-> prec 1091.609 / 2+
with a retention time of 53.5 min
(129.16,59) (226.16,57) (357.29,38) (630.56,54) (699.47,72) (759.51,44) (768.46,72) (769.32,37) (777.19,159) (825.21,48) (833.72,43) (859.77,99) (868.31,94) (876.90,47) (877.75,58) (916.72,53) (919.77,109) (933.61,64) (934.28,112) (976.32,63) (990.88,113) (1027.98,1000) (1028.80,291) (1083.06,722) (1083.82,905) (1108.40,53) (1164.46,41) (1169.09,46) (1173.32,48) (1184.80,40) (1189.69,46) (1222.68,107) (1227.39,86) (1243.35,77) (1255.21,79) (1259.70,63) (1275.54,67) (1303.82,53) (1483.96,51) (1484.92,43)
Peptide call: GTLRRDFNHINVELSLLGK (fairly high)
Chemical formula: C96H160N30O28
Neutral mass: 2181.203 Da
Annotation:
129.16	y1-18
630.56	y6
699.47	b6
759.51	y7
777.19	b13(2+)
833.72	b14(2+)
933.61	b16(2+)
1083.06	p-18(2+)
1222.68	y11
1483.96	y13
1484.92	y13+i

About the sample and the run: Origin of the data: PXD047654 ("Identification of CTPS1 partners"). Sample organism: Homo sapiens. The study asks which proteins associate with the CTP synthetase CTPS1. GFP-tagged CTPS1 or GFP alone was stably expressed in CTPS1-knockout HEK293T cells and pulled down with anti-GFP beads for interactor identification by LC-MS/MS, with four independent samples per bait. Recorded for this sample: strain: HEK293T; material: cells; extract: GFP-Trap immunoprecipitate, on-bead tryptic digest. Protease: trypsin. Fragmentation was carried out by HCD, with Orbitrap Fusion as the instrument. Fragment tolerance: 0.5 m/z.